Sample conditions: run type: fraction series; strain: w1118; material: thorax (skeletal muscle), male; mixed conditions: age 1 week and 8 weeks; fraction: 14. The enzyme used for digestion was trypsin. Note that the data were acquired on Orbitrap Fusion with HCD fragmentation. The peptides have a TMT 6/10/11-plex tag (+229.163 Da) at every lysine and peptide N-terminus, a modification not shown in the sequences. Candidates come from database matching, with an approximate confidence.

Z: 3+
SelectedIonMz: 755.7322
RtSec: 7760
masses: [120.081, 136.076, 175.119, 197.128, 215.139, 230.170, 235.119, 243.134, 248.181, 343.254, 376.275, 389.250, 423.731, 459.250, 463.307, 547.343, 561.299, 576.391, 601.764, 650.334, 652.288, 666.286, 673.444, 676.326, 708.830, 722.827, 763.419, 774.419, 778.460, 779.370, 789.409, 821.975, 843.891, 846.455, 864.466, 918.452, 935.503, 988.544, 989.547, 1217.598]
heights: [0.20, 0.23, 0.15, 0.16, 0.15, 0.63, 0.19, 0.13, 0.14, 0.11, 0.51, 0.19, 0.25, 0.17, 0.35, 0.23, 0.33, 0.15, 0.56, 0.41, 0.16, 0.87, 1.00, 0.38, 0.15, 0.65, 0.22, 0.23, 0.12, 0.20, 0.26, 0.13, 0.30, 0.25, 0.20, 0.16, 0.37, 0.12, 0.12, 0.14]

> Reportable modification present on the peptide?
No.

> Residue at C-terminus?
That is arginine (R).

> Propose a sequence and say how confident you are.
EGSFLTAIGELELDGDTLR [99%]

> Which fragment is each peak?
175.119 -> y1 +R; 389.250 -> y3 +TL; 561.299 -> y5 +GD; 676.326 -> y6 +D; 789.409 -> y7 +L; 918.452 -> y8 +E; 1217.598 -> y11 +GEL; 650.334 -> b4; 763.419 -> b5 +L; 864.466 -> b6 +T; 935.503 -> b7 +A; 846.455 -> b6-H2O; 120.081 -> immonium F; 230.170 -> intact tag

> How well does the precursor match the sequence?
Since the calculated m/z is 755.7319, the error works out to +0.4 ppm.

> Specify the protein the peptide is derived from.
Mitochondrial E3 ubiquitin protein ligase 1 (Mul1, Q9VZJ9), residues 181 to 199.